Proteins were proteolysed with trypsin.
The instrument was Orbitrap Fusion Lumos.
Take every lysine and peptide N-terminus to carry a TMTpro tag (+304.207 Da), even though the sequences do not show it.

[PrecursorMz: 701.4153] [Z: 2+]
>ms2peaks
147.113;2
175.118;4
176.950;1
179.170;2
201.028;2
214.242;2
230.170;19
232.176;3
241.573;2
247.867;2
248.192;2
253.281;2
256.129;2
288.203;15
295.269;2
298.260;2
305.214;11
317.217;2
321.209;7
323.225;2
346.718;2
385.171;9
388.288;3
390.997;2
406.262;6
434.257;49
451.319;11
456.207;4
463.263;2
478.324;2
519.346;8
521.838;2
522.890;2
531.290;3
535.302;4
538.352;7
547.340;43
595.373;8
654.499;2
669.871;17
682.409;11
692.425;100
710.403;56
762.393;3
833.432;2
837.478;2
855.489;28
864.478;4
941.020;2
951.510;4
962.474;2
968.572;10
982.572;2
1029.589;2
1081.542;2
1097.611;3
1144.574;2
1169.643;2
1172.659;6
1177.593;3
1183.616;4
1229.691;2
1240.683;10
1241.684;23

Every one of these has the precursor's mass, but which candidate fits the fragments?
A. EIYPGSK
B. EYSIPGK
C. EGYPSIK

Answer A: EIYPGSK. The b and y ion matches total 12 for A, 4 for B and 4 for C.

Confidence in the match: high, 99%
Explained peaks:
  305.214 cleaved tag
  346.718 y4 2+
  406.262 a1
  434.257 b1
  451.319 y1
  519.346 a2
  538.352 y2
  547.340 b2
  595.373 y3
  682.409 a3
  692.425 y4
  710.403 b3
  837.478 y5-H2O
  855.489 y5
  864.478 b5
  951.510 b6
  968.572 y6